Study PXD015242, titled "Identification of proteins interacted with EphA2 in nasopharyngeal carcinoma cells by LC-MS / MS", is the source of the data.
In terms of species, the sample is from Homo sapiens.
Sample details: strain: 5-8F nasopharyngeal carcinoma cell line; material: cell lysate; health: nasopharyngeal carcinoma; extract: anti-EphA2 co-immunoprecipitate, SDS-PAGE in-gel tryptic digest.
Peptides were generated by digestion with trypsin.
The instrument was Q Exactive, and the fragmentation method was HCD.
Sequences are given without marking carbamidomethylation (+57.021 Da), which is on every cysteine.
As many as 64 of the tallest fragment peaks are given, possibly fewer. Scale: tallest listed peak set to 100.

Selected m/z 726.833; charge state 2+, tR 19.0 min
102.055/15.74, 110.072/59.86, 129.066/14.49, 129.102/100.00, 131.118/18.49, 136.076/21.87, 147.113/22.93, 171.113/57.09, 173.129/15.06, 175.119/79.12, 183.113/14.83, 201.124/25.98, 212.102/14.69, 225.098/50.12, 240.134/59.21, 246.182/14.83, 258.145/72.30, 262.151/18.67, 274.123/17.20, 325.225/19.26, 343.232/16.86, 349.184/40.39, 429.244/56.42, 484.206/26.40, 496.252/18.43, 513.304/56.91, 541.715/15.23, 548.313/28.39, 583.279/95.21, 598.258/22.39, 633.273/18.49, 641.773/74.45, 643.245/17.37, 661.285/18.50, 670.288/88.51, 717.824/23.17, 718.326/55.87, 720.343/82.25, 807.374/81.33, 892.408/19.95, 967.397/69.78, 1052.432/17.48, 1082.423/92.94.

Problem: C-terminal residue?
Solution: Arginine, written R.

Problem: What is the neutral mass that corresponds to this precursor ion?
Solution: It comes to 1451.651 Da, via (m/z − 1.00728) × 2.

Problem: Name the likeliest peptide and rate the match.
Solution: LGSLDCSHSFSSR, almost certain

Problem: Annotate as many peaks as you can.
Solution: 110.072: imm H; 171.113: b2; 173.129: SL-CO internal; 175.119: y1; 183.113: SL-H2O internal; 201.124: SL internal; 225.098: SH internal; 240.134: b3-H2O; 258.145: b3; 262.151: y2; 349.184: y3; 484.206: y8(2+); 496.252: y4; 541.715: y9(2+); 583.279: y5; 598.258: y10(2+); 633.273: y11-NH3(2+); 641.773: y11(2+); 661.285: y12-H2O(2+); 670.288: y12(2+); 717.824: p-H2O(2+); 718.326: p-NH3(2+); 720.343: y6; 807.374: y7; 967.397: y8; 1082.423: y9

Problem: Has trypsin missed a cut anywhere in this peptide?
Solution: Missed cleavages: none.

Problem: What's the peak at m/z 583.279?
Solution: m/z 583.279 corresponds to y5, i.e. the last 5 residues (SFSSR), charge 1+.

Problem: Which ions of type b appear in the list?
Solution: b2 and b3.